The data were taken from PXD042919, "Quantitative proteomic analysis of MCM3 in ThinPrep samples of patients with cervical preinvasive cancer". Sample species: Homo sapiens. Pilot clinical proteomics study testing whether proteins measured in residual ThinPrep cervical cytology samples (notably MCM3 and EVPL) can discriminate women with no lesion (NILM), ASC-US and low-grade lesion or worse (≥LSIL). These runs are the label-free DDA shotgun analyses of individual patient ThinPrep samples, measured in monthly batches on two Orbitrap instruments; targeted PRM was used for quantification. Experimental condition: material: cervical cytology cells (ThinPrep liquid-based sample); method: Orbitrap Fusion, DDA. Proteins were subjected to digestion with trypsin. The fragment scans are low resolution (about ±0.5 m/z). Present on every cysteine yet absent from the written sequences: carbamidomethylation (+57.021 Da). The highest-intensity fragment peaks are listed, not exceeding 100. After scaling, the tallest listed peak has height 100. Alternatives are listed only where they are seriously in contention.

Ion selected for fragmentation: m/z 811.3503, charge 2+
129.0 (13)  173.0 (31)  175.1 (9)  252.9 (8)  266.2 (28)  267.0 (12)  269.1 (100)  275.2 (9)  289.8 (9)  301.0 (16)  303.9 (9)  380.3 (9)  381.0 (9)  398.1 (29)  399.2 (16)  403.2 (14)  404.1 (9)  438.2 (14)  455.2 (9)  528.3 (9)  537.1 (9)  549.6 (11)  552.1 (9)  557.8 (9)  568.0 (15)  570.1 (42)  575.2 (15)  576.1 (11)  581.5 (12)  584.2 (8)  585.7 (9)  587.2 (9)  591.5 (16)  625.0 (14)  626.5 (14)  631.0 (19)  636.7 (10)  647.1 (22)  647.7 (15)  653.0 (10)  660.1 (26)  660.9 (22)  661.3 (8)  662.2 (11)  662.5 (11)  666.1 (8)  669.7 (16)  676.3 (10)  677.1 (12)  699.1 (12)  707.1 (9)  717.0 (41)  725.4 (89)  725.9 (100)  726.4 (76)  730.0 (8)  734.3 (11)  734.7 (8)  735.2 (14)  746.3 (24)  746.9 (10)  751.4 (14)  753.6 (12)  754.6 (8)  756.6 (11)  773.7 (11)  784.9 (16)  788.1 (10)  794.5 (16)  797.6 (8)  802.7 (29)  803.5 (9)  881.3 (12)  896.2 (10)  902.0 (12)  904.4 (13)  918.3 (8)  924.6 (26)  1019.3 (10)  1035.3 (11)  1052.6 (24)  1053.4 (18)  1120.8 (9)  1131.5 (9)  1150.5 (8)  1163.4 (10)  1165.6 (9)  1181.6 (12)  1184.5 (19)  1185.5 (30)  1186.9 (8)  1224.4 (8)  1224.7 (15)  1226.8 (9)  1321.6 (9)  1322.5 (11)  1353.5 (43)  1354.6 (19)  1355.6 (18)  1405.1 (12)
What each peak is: y2 (173.0); y4 (438.2); y10 (1052.6); y12 (1224.4); y13 (1353.5); b2 (269.1); b3 (398.1); b4 (455.2); b5 (570.1); b6 (699.1); b12 (1321.6); b13 2+ (725.4); y11-NH3 (1150.5); b5-H2O (552.1); y10 isotope (1053.4); y13 isotope (1354.6)
What it could be:
#1 MHEGDEGPGHHHKPG (confidence 99%)
Molecular formula: C67H96N24O22S
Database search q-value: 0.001
Protein: Protein S100-A9 (S100A9, P06702)
Position in protein: 94-108
Cleavage: one end was not made by the enzyme
Order taken from the database: M1-H2, G7-H11, P14-G15